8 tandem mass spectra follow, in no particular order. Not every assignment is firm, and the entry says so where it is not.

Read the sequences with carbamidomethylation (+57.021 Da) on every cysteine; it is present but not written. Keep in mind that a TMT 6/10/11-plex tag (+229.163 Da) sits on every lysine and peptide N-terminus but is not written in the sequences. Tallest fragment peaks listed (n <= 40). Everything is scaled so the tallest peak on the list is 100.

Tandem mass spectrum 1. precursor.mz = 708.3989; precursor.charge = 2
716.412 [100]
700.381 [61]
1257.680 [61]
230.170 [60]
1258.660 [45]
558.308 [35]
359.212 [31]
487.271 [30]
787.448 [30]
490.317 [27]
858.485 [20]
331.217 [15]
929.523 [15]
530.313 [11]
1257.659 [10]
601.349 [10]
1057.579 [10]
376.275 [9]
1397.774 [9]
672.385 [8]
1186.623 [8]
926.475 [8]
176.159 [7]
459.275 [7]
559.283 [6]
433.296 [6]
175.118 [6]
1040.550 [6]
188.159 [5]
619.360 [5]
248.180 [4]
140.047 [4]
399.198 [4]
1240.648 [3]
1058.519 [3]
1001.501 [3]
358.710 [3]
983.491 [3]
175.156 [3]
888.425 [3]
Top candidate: EQAAAPEGGK
Chance of being right: 99%
PTMs: only the fixed ones
Matched intensity: 73%
Fragment ions:
230.170: intact tag
331.217: a1+
358.710: y5++
359.212: b1+
376.275: y1+
433.296: y2+
459.275: a2+
487.271: b2+
490.317: y3+
530.313: a3+
558.308: b3+
601.349: y4-H2O+
619.360: y4+
672.385: a5+
700.381: b5+
716.412: y5+
787.448: y6+
858.485: y7+
926.475: b7+
929.523: y8+
983.491: b8+
1040.550: y9-NH3+
1057.579: y9+

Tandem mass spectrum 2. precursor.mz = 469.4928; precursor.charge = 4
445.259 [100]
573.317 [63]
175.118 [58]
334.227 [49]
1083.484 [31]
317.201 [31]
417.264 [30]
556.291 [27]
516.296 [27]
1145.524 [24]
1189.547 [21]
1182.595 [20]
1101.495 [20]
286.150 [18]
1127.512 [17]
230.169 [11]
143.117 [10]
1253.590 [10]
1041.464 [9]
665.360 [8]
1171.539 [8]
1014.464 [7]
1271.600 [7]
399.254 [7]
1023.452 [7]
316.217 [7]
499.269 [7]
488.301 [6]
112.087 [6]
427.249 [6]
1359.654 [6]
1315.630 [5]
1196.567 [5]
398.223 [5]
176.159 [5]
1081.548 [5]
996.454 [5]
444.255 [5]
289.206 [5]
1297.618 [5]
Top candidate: SQAGLSALNTFLTER + a calcium ion in place of two protons (+37.947 Da) (site open)
Chance of being right: 40%
Fragment ions:
112.087: imm. R-NH3
175.118: y1+
230.169: intact tag
289.206: a1+
317.201: b1+
417.264: a2+
427.249: b2-H2O+
445.259: b2+
488.301: a3+
499.269: b3-NH3+
516.296: b3+
556.291: b4-NH3+
573.317: b4+
1171.539: y10-H2O+
1189.547: y10+
1359.654: y12+

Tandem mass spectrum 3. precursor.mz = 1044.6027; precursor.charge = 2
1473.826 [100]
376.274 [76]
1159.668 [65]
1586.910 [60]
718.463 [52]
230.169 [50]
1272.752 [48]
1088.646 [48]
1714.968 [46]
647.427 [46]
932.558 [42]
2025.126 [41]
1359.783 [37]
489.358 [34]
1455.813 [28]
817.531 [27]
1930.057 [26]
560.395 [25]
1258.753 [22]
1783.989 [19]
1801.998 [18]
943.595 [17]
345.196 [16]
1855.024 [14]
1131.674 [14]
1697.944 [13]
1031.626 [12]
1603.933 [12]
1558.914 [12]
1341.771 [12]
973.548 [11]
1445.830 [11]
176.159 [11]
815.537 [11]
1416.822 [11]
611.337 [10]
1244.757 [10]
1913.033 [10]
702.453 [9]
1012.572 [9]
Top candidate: SNLQSAGLGVDVASAIK
Chance of being right: 99%
PTMs: only the fixed ones
Matched intensity: 39%
Fragment ions:
230.169: intact tag
376.274: y1+
489.358: y2+
560.395: y3+
647.427: y4+
718.463: y5+
817.531: y6+
932.558: y7+
1031.626: y8+
1088.646: y9+
1258.753: y11+
1416.822: y13+

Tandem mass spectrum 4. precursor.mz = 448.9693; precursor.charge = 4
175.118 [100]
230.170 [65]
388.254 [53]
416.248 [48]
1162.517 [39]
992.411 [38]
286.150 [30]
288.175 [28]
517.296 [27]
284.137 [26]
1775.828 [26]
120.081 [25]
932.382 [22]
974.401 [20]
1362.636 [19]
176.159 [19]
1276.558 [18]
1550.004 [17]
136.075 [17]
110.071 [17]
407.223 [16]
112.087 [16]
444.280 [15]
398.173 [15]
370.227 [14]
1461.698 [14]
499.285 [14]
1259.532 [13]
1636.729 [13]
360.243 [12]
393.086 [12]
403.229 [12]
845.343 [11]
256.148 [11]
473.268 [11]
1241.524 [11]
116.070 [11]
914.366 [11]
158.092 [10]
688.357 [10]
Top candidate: WTNGLFYPGSVER, carrying a calcium ion in place of two protons (+37.947 Da) at an undetermined site
Chance of being right: 90%
Fragment ions:
112.087: imm. R-NH3
120.081: imm. F
136.075: imm. Y
158.092: y1-NH3+
175.118: y1+
230.170: intact tag
388.254: a1+
416.248: b1+
499.285: b2-H2O+
517.296: b2+
688.357: b4+
845.343: y7+
974.401: y8-H2O+
992.411: y8+
1162.517: y10+
1259.532: y11-NH3+
1276.558: y11+

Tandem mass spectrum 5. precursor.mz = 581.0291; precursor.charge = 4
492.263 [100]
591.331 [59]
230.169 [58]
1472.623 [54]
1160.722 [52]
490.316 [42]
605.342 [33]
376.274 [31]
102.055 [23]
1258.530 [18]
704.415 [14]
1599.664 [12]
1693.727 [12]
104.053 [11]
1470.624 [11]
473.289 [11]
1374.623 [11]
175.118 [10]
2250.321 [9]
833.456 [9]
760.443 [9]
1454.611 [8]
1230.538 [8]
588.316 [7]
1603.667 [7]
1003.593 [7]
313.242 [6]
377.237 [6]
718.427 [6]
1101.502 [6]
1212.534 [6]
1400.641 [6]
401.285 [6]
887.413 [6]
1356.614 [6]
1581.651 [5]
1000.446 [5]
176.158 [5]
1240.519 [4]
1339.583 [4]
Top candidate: FDVIEEEEVDMIDNK with a calcium ion in place of two protons (+37.947 Da); the site is not settled
Chance of being right: 90%
Fragment ions:
102.055: imm. E
104.053: imm. M
230.169: intact tag
376.274: y1+
377.237: b1+
473.289: y2-NH3+
490.316: y2+
492.263: b2+
588.316: y3-NH3+
591.331: b3+
605.342: y3+
704.415: b4+
718.427: y4+
833.456: b5+
1212.534: y8-H2O+
1230.538: y8+
1240.519: b8-H2O+
1258.530: b8+
1339.583: b9-H2O+
1454.611: b10-H2O+
1470.624: y10-H2O+
1472.623: b10+
1599.664: y11-H2O+
1603.667: b11+

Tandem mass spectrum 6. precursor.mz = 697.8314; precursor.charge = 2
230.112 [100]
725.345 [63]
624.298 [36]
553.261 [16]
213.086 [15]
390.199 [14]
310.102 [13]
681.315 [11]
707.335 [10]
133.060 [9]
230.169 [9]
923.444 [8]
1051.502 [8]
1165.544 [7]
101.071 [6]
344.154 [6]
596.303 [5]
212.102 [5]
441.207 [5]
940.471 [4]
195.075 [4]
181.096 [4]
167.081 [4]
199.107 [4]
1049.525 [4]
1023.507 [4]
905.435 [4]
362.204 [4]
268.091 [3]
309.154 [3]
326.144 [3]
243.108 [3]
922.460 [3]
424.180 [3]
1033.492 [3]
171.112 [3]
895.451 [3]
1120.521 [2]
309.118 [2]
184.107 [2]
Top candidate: CYATPTQNPN
Chance of being right: 99%
PTMs: only the fixed ones
Matched intensity: 86%
Fragment ions:
101.071: imm. Q
133.060: y1+
171.112: internal TP-CO
181.096: internal TP-H2O
199.107: internal TP
212.102: y2-H2O+
213.086: y2-NH3+
230.112: y2+
230.169: intact tag
243.108: internal QN
326.144: y3-H2O+
344.154: y3+
362.204: a1+
390.199: b1+
441.207: internal PTQN
553.261: b2+
596.303: a3+
624.298: b3+
707.335: b4-H2O+
725.345: b4+
895.451: a6+
905.435: b6-H2O+
923.444: b6+
1023.507: a7+
1033.492: b7-H2O+
1051.502: b7+
1165.544: b8+

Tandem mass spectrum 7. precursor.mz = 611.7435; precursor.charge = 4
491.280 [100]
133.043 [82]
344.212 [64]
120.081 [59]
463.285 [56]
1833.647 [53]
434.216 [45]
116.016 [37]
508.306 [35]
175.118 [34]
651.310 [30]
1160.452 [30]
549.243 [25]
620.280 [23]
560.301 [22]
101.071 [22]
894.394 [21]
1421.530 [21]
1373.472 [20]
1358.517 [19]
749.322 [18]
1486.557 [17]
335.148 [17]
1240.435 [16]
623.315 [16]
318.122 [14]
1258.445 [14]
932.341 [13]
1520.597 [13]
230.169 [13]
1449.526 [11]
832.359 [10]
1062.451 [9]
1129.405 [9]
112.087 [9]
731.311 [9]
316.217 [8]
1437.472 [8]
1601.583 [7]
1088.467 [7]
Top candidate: GGFCQDIDECVM(+15.99)EADVCR plus a calcium ion in place of two protons (+37.947 Da), site not determined
Chance of being right: 90%
Fragment ions:
101.071: imm. Q
112.087: imm. R-NH3
120.081: imm. F
133.043: imm. C(cam)
175.118: y1+
230.169: intact tag
316.217: a2+
318.122: y2-NH3+
335.148: y2+
344.212: b2+
434.216: y3+
463.285: a3+
491.280: b3+
549.243: y4+
620.280: y5+
623.315: a4+
651.310: b4+
731.311: y6-H2O+
749.322: y6+
832.359: y7-CH4SO+
894.394: b6+
1258.445: y10-CH4SO+
1373.472: y11-CH4SO+
1421.530: a10+
1437.472: y11+
1449.526: b10+
1486.557: y12-CH4SO+
1601.583: y13-CH4SO+

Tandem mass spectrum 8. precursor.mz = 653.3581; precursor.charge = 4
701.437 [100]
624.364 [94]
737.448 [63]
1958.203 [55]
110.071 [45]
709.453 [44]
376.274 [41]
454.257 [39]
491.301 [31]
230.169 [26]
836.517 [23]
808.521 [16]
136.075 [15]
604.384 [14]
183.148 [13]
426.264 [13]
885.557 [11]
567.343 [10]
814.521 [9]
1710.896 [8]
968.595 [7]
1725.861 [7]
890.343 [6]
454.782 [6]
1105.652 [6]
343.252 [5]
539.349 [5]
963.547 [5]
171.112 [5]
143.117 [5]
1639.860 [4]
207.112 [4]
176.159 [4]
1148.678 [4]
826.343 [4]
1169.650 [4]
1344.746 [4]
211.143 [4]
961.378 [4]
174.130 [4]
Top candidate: AH(+15.99)IGLVAYDQGAHM(+15.99)ALPLDK
Chance of being right: 65%
Alternatives: AH(+15.99)IGLVAYDQGAH(+15.99)MALPLDK (confidence 10%)
Localization is not certain.
Fragment ions (first sequence):
110.071: imm. H
136.075: imm. Y
143.117: internal IG-CO
171.112: internal IG
183.148: internal LP-CO
211.143: internal LP
230.169: intact tag
376.274: y1+
426.264: a2+
454.257: b2+
491.301: y2+
539.349: a3+
567.343: b3+
604.384: y3+
624.364: b4+
701.437: y4+
709.453: a5+
737.448: b5+
808.521: a6+
814.521: y5+
836.517: b6+
885.557: y6+
968.595: y7-CH4SO+
1105.652: y8-CH4SO+
1169.650: y8+
1639.860: y13-CH4SO+
1710.896: y14-CH4SO+
1725.861: b14+

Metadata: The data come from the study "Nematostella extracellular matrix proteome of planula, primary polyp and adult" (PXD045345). This one is from Nematostella vectensis. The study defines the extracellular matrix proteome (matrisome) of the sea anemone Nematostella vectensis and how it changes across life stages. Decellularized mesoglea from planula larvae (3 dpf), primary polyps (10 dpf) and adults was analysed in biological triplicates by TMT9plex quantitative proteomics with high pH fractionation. Proteins were proteolysed with trypsin. The mass spectrometer used for acquisition was Q Exactive.